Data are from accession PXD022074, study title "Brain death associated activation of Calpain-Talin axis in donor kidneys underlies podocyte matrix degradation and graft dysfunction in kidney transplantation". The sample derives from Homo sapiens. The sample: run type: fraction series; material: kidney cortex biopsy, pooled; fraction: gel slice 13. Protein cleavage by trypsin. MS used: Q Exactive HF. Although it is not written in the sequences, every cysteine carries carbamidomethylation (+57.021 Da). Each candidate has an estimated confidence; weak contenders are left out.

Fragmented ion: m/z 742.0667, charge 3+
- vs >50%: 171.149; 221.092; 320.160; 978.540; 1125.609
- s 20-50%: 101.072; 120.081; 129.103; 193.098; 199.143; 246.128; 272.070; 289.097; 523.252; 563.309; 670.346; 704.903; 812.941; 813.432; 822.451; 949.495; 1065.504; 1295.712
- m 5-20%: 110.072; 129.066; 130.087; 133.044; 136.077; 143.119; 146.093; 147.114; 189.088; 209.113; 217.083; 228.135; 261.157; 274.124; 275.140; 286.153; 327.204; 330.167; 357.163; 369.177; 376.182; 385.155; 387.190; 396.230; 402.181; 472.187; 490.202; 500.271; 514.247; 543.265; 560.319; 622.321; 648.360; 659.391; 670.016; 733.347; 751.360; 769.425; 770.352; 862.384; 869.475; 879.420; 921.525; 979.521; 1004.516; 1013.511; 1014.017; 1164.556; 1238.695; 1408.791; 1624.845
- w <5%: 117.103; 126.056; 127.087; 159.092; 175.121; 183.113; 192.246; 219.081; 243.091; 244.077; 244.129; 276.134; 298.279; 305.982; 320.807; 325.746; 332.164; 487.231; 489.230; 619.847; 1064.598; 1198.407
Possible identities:
  VVQCISELGIFGVYVRQEK (99%)
Chemical formula: C100H162N26O29S
Monoisotopic mass: 2223.1722 Da
Mass error: +2.7 ppm
Explained intensity: 64%
Backbone bonds with an ion: 15 of 18
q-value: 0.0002
Source protein: Glutathione synthetase (GSS, P48637)
Neutral mass: 2223.178 Da
Residues the ladder does not order: R16-E18
Ion assignments: 171.149 (a2+); 320.160 (internal GVY); 1125.609 (y9+); 978.540 (y8+); 1295.712 (y11+); 822.451 (y6+); 812.941 (y14++); 101.072 (imm(Q)); 199.143 (b2+); 120.081 (imm(F)); 704.903 (y12++); 246.128 (internal CI-CO); 563.309 (y9++); 129.103 (y1-H2O+); 949.495 (y16++); 289.097 (internal QC); 327.204 (b3+); 136.077 (imm(Y)); 648.360 (y11++); 560.319 (y4+); 869.475 (y15++); 1004.516 (y17-H2O++); 1014.017 (y17++ isotope); 274.124 (internal CI); 921.525 (y7+); 659.391 (y5+); 1408.791 (y12+); 330.167 (internal ISE); 387.190 (y3-NH3+); 217.083 (internal SE); 1238.695 (y10+); 147.114 (y1+); 228.135 (internal VQ); 1013.511 (y17++); 769.425 (y13++); 130.087 (y1-NH3+); 402.181 (internal QCI); 1624.845 (y14+); 490.202 (internal CISE); 133.044 (imm(C(cam))); 189.088 (internal SE-CO); 619.847 (y10++); 487.231 (b4+)